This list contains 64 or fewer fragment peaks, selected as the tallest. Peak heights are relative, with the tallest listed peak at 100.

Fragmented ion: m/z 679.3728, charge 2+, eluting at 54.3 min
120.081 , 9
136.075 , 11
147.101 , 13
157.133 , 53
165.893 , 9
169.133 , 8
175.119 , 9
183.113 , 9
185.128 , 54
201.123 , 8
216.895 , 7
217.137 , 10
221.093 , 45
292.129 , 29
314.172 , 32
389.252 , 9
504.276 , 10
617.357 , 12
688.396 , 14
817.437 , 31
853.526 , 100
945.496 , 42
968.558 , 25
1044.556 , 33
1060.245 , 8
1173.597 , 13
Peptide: ALEVQEAIDTLR
Estimated confidence: secure
Alternative assignments: none in contention
Calculated monoisotopic mass: 1356.7249 Da
Precursor error: +4.5 ppm
Peptide ends: one end was not made by the enzyme
Assignments: a2 at 157.13, y1 at 175.12, b2 at 185.13, b3 at 314.17, y3 at 389.25, y4 at 504.28, y5 at 617.36, y6 at 688.40, y7 at 817.44, y8 at 945.50, y9 at 1044.56, y10 at 1173.60

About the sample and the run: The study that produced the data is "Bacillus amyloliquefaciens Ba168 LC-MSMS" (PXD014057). Species: Bacillus amyloliquefaciens. Recorded for this sample: strain: Ba168 (CGMCC 6462); material: culture supernatant proteins; medium: inorganic nitrogen medium (glucose, ammonium sulfate); time: 72 h; extract: ammonium sulfate precipitate, tryptic digest. The peptides result from digestion with trypsin. The data come from Q Exactive.